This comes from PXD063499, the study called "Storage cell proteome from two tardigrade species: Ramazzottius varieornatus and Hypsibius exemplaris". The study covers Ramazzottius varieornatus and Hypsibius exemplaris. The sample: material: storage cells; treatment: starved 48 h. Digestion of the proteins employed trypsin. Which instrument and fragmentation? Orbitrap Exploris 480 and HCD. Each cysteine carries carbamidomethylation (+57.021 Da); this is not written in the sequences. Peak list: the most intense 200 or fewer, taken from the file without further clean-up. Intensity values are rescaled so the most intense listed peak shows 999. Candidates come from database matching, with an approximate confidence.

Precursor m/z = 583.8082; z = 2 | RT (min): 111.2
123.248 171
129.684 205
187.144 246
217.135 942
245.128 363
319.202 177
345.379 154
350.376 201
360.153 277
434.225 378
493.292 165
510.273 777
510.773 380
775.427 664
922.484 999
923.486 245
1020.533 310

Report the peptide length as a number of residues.
A total of 10 residues.

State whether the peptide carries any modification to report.
The answer is no.

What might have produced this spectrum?
1. FPFDLLDATK, 0.99

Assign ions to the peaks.
y8 = 922.484, a2 = 217.135, y9(2+) = 510.273, y7 = 775.427, y9(2+) M+1 = 510.773, y4 = 434.225, b2 = 245.128, int(PFD) = 360.153, y8 M+1 = 923.486, y3 = 319.202

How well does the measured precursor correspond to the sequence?
The calculated m/z is 583.8082, so the error is -0.1 ppm.